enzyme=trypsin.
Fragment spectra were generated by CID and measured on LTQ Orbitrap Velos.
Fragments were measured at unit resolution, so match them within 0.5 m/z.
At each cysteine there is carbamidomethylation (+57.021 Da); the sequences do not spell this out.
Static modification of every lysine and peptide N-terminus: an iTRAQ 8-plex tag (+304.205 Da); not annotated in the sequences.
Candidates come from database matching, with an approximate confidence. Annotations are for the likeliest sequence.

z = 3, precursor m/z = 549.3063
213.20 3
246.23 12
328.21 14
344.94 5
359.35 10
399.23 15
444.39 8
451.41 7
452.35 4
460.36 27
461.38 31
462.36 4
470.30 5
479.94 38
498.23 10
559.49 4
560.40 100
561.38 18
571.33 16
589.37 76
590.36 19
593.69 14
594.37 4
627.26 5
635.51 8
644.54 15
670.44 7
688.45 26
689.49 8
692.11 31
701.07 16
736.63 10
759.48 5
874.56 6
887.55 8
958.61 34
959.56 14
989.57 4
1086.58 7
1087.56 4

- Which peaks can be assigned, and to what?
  {"y(2)": 246.23, "y(3)": 359.35, "y(4)": 460.36, "y(5)": 589.37, "y(6)": 688.45, "y(6)++": 344.94, "y(7)": 759.48, "y(8)": 874.56, "y(9)": 989.57, "y(10)": 1086.58, "b(2)": 461.38, "b(3)": 560.40, "b(6)": 887.55, "b(6)++": 444.39, "b(7)": 958.61, "b(7)++": 479.94, "b(10)++": 644.54, "b(11)++": 701.07, "b(12)++": 736.63, "y(5)-H2O": 571.33, "y(6)-H2O": 670.44, "b(10)-H2O++": 635.51, "b(11)-H2O++": 692.11, "y(11)++ or b(9)++": 593.69, "b(2) isotope": 462.36, "b(3) isotope": 561.38, "y(5) isotope": 590.36, "y(6) isotope": 689.49, "b(7) isotope": 959.56, "y(10) isotope": 1087.56}

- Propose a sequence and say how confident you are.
  GVVPDDAVETLAR (confidence 99%)

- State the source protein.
  Calpastatin (Cast, P27321, Rattus norvegicus), residues 432 to 444.

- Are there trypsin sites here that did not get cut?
  None present.